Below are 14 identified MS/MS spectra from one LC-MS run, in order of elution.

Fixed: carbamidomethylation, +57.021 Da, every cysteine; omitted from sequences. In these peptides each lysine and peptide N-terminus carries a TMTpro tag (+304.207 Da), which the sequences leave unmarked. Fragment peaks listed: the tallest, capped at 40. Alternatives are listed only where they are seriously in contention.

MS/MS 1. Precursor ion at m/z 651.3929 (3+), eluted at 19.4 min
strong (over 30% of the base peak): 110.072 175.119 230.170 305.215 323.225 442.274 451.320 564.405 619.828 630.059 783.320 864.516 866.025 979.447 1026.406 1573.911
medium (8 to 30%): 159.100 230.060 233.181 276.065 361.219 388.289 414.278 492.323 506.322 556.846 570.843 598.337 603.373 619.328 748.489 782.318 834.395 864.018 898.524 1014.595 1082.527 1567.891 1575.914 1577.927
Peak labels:
- y1 +K, 451.320
- y2 +L, 564.405
- b1 +H, 442.274
- b3^2+ +KH, 506.322
- b4^2+ +E, 570.843
- y4-CH4SO, 748.489
- y6-CH4SO, 1014.595
- a1, 414.278
- precursor-CH4SO^3+, 630.059
- Imm-H, 110.072
- intact tag, 305.215
Ranked matches:
  HKHEM[Oxidation]TLK (99%)
Molecular formula: C68[13C]21H149N17[15N]6O22S

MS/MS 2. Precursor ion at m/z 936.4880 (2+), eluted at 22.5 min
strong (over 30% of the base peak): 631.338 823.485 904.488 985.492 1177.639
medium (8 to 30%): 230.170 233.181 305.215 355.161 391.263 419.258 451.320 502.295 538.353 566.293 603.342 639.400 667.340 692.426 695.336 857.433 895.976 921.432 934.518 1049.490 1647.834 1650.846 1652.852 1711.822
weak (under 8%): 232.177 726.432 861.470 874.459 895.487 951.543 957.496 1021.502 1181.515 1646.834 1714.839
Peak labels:
- y1 +K, 451.320
- y2 +S, 538.353
- y3 +T, 639.400
- y4 +S, 726.432
- y5 +P, 823.485
- y6 +Q, 951.543
- y8 +PE, 1177.639
- b1 +N, 419.258
- b2 +M[Oxidation], 566.293
- b3 +E, 695.336
- b5 +PE, 921.432
- b6 +Q, 1049.490
- y6-NH3, 934.518
- b2-CH4SO, 502.295
- b3-CH4SO, 631.338
- b5-CH4SO, 857.433
- b6-CH4SO, 985.492
- a1, 391.263
- a3, 667.340
- a6, 1021.502
- precursor-CH4SO^2+, 904.488
- int(PEQ), 355.161
- intact tag, 305.215
Ranked matches:
  NM[Oxidation]EPEQPSTSK (99%)
Molecular formula: C66[13C]14H132N16[15N]4O28S; Protein: Cell death regulator Aven (AVEN, Q9NQS1)

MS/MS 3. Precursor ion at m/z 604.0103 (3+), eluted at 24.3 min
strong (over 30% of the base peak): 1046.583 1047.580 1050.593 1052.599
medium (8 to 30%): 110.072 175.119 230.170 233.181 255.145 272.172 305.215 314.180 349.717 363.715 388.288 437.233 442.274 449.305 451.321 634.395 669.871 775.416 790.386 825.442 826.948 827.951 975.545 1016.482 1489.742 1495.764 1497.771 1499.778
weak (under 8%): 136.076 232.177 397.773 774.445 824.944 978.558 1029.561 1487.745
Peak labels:
- y1 +R, 175.119
- y2 +P, 272.172
- y7, 790.386
- y9 +PE, 1016.482
- b2^2+ +GK, 397.773
- b7^2+, 669.871
- y2-NH3, 255.145
- intact tag, 305.215
Ranked matches:
  GKPESCAVTPR (90%)
Molecular formula: C65[13C]14H134N18[15N]4O23S; Protein: Activating signal cointegrator 1 complex subunit 3 (ASCC3, Q8N3C0)

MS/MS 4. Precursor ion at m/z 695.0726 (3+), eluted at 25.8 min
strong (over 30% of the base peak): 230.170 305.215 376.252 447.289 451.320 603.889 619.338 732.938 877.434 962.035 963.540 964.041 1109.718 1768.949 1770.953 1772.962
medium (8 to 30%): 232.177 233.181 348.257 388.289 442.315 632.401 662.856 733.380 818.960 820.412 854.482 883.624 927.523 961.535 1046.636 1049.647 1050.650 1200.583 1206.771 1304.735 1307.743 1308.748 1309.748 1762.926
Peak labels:
- y1 +K, 451.320
- y2 +K, 883.624
- y2^2+, 442.315
- y4 +PE, 1109.718
- y5 +P, 1206.771
- y5^2+, 603.889
- y6^2+ +G, 632.401
- y9^2+ +GGS, 732.938
- y11^2+ +GD, 818.960
- y12^2+ +A, 854.482
- b1 +A, 376.252
- b2 +A, 447.289
- b4 +GD, 619.338
- b6 +GG, 733.380
- b7 +S, 820.412
- b8 +G, 877.434
- b11 +PPE, 1200.583
- a1, 348.257
- intact tag, 305.215
Ranked matches:
  AAGDGGSGPPEKK (99%)
Molecular formula: C72[13C]21H154N18[15N]6O28; Protein: E3 ubiquitin-protein ligase BRE1B (RNF40, O75150)

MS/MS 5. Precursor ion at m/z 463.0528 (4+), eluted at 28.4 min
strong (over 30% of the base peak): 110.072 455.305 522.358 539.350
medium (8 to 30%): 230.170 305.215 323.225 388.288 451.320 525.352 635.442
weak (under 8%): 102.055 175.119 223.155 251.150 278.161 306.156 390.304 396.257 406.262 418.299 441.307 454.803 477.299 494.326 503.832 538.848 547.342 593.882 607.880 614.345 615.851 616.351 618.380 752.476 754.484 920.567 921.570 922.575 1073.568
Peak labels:
- y1 +K, 451.320
- y2 +A, 522.358
- y3 +I, 635.442
- b1 +T, 406.262
- b2 +A, 477.299
- b3^2+ +K, 455.305
- b4^2+ +P, 503.832
- b5^2+ +A, 539.350
- b6^2+ +H, 607.880
- int(HI-CO), 223.155
- int(HI), 251.150
- int(PAH), 306.156
- Imm-H, 110.072
- intact tag, 305.215
Ranked matches:
  TAKPAHIAK (99%)
Molecular formula: C66[13C]21H148N16[15N]6O20; Protein: E3 ubiquitin-protein ligase TRIP12 (TRIP12, Q14669)

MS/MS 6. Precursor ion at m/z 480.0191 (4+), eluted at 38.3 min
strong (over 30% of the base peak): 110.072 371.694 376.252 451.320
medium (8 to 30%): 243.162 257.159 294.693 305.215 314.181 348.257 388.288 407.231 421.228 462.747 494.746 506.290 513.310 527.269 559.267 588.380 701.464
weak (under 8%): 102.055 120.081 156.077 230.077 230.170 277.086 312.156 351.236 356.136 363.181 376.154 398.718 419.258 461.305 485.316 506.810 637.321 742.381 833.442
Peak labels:
- y1 +K, 451.320
- y2 +H, 588.380
- y2^2+, 294.693
- y3 +L, 701.464
- y3^2+, 351.236
- b1 +A, 376.252
- b2 +H, 513.310
- b2^2+, 257.159
- b3^2+ +N, 314.181
- b4 +D, 742.381
- b4^2+, 371.694
- b5^2+ +V, 421.228
- b6^2+ +M[Oxidation], 494.746
- b7^2+ +E, 559.267
- b4-NH3^2+, 363.181
- a1, 348.257
- a2, 485.316
- int(ND), 230.077
- int(M[Oxidation]E), 277.086
- int(VM[Oxidation]E), 376.154
- Imm-E, 102.055
- Imm-H, 110.072
- intact tag, 305.215
Ranked matches:
  AHNDVM[Oxidation]EVLHK (99%)
Molecular formula: C71[13C]14H139N19[15N]4O24S; Protein: Poly [ADP-ribose] polymerase tankyrase-1 (TNKS, O95271)

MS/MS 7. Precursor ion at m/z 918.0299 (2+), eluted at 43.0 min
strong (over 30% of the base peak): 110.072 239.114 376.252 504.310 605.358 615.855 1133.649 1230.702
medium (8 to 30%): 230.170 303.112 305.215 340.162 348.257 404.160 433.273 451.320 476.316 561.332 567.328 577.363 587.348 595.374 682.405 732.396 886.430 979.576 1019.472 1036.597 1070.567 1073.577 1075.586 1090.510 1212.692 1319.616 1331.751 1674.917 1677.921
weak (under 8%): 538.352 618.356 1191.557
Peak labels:
- y1 +K, 451.320
- y2 +S, 538.352
- y3 +G, 595.374
- y4 +S, 682.405
- y7 +PSL, 979.576
- y8 +G, 1036.597
- y9 +P, 1133.649
- y9^2+, 567.328
- y10 +P, 1230.702
- y10^2+, 615.855
- y11 +T, 1331.751
- b1 +A, 376.252
- b2 +Q, 504.310
- b3 +T, 605.358
- y10-H2O, 1212.692
- b3-H2O, 587.348
- a1, 348.257
- a2, 476.316
- a3, 577.363
- intact tag, 305.215
Ranked matches:
  AQTPPGPSLSGSK (99%)
Molecular formula: C68[13C]14H137N17[15N]4O25; Protein: Serine/arginine repetitive matrix protein 2 (SRRM2, Q9UQ35)

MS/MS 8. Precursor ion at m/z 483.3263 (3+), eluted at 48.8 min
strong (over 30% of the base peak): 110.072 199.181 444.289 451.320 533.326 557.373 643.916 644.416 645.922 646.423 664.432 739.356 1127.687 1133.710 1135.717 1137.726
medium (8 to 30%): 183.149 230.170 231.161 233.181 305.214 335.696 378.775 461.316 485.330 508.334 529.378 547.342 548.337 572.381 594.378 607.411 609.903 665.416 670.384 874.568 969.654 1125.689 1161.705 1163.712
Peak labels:
- y1 +K, 451.320
- y3 +GV, 607.411
- y4 +G, 664.432
- y6 +PI, 874.568
- b1 +R, 461.316
- b1^2+, 231.161
- y4-H2O, 646.423
- b2-NH3, 557.373
- intact tag, 305.214
Ranked matches:
  RIPIGGVK (99%)
Molecular formula: C54[13C]14H120N14[15N]4O15; Protein: E3 ubiquitin-protein ligase RBBP6 (RBBP6, Q7Z6E9)

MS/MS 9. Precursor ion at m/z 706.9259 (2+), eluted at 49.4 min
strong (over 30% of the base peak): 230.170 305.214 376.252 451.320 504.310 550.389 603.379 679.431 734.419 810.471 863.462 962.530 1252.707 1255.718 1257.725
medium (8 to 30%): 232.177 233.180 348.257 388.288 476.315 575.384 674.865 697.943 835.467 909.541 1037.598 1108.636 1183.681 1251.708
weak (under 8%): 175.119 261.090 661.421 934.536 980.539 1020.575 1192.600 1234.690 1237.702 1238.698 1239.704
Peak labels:
- y1 +K, 451.320
- y2 +V, 550.389
- y3 +E, 679.431
- y4 +M, 810.471
- y5 +V, 909.541
- y6 +Q, 1037.598
- b1 +A, 376.252
- b2 +Q, 504.310
- b3 +V, 603.379
- b4 +M, 734.419
- b5 +E, 863.462
- b6 +V, 962.530
- y3-H2O, 661.421
- y6-NH3, 1020.575
- a1, 348.257
- a2, 476.315
- a3, 575.384
- a5, 835.467
- a6, 934.536
- int(ME), 261.090
- intact tag, 305.214
Ranked matches:
  AQVMEVK (99%)
Molecular formula: C50[13C]14H111N11[15N]4O17S; Protein: Eukaryotic translation initiation factor 5B (EIF5B, O60841)

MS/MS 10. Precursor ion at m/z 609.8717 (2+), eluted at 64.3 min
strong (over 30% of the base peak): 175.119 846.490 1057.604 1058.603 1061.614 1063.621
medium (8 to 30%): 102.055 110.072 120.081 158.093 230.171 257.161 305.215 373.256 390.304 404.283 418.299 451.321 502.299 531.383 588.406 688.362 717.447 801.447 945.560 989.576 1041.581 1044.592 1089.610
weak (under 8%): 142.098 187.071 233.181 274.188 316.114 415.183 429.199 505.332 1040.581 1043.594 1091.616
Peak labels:
- y1 +R, 175.119
- y2 +V, 274.188
- y3 +V, 373.256
- y4 +E, 502.299
- y6 +GE, 688.362
- y7 +L, 801.447
- b1 +L, 418.299
- b2 +L, 531.383
- b3 +G, 588.406
- b4 +E, 717.447
- b5 +E, 846.490
- b6 +V, 945.560
- y1-NH3, 158.093
- y2-NH3, 257.161
- a1, 390.304
- int(GEE), 316.114
- int(GEEV), 415.183
- int(LGEE), 429.199
- Imm-E, 102.055
- intact tag, 305.215
Ranked matches:
  LLGEEVVR (99%)
Molecular formula: C48[13C]7H96N12[15N]2O16; Protein: Telomere length regulation protein TEL2 homolog (TELO2, Q9Y4R8)

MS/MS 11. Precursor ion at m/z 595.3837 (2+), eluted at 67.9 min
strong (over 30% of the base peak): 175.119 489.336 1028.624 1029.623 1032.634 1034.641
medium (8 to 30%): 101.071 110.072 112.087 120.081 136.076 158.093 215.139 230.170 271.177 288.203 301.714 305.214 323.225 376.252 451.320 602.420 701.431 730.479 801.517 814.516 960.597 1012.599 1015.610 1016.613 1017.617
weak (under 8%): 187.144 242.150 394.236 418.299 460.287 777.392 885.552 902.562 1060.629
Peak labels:
- y1 +R, 175.119
- y2 +L, 288.203
- y4 +AT, 460.287
- y6 +LQ, 701.431
- y7 +I, 814.516
- b1 +A, 376.252
- b2 +I, 489.336
- b3 +L, 602.420
- b4 +Q, 730.479
- b5 +A, 801.517
- b6 +T, 902.562
- y1-NH3, 158.093
- y2-NH3, 271.177
- Imm-Q, 101.071
- Imm-R-NH3, 112.087
- intact tag, 305.214
Ranked matches:
  AILQATLR (99%)
Molecular formula: C47[13C]7H97N13[15N]2O14; Protein: Aminoacyl tRNA synthase complex-interacting multifunctional protein 1 (AIMP1, Q12904)

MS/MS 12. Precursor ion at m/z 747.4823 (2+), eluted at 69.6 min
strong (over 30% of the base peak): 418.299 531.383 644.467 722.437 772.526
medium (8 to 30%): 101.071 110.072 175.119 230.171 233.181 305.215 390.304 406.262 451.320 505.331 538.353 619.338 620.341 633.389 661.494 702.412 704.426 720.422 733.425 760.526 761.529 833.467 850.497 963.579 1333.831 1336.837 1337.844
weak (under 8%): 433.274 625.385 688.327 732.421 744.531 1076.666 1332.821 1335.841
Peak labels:
- y1 +K, 451.320
- y2 +S, 538.353
- y3 +S, 625.385
- y4 +P, 722.437
- y5 +Q, 850.497
- y6 +L, 963.579
- y7 +I, 1076.666
- b1 +L, 418.299
- b2 +I, 531.383
- b3 +L, 644.467
- b4 +Q, 772.526
- y4-H2O, 704.426
- y5-NH3, 833.467
- a1, 390.304
- a4, 744.531
- Imm-Q, 101.071
- intact tag, 305.215
Ranked matches:
  LILQPSSK (99%)
Molecular formula: C56[13C]14H122N12[15N]4O18; Protein: Dolichyl pyrophosphate Man9GlcNAc2 alpha-1,3-glucosyltransferase (ALG6, Q9Y672)

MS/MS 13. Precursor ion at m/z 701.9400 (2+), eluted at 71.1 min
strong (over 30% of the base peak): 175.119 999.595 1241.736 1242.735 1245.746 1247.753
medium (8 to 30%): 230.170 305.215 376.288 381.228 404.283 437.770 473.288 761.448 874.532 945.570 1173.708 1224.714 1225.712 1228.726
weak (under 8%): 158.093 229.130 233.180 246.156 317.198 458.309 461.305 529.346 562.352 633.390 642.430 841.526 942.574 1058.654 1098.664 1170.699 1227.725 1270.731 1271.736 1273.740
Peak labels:
- y1 +R, 175.119
- y2 +A, 246.156
- y4 +LV, 458.309
- y5 +A, 529.346
- y6 +L, 642.430
- y8 +AQ, 841.526
- y9 +T, 942.574
- y10 +G, 999.595
- b1 +V, 404.283
- b2 +G, 461.305
- b3 +T, 562.352
- b4 +A, 633.390
- b5 +Q, 761.448
- b6 +L, 874.532
- b7 +A, 945.570
- b8 +L, 1058.654
- y1-NH3, 158.093
- y2-NH3, 229.130
- a1, 376.288
- intact tag, 305.215
Ranked matches:
  VGTAQLALVAR (99%)
Molecular formula: C56[13C]7H112N16[15N]2O17; Protein: Translation initiation factor eIF2B subunit delta (EIF2B4, Q9UI10)

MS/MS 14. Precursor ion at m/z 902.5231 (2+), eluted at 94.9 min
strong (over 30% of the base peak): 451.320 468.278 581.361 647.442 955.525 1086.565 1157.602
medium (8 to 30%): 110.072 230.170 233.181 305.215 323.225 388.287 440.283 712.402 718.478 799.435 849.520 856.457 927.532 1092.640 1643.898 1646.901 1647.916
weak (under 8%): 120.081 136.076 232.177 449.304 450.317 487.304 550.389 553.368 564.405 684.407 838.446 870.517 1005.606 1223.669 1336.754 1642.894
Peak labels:
- y1 +K, 451.320
- y2 +V, 550.389
- y3 +P, 647.442
- y4 +A, 718.478
- y5 +M, 849.520
- y7 +GV, 1005.606
- y8 +S, 1092.640
- y10 +LM, 1336.754
- b1 +Y, 468.278
- b2 +L, 581.361
- b3 +M, 712.402
- b4 +S, 799.435
- b5 +G, 856.457
- b6 +V, 955.525
- b7 +M, 1086.565
- b8 +A, 1157.602
- b5-H2O, 838.446
- a1, 440.283
- a2, 553.368
- a3, 684.407
- a6, 927.532
- Imm-Y, 136.076
- intact tag, 305.215
Ranked matches:
  YLMSGVMAPVK (99%)
Molecular formula: C70[13C]14H140N14[15N]4O20S2; Protein: Non-lysosomal glucosylceramidase (GBA2, Q9HCG7)

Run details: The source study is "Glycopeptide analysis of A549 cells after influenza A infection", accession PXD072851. Sample details: organism: Homo sapiens; influenza A virus; strain: A549; material: cells; fraction: F14. Digestion of the proteins employed trypsin. Fragmentation = HCD.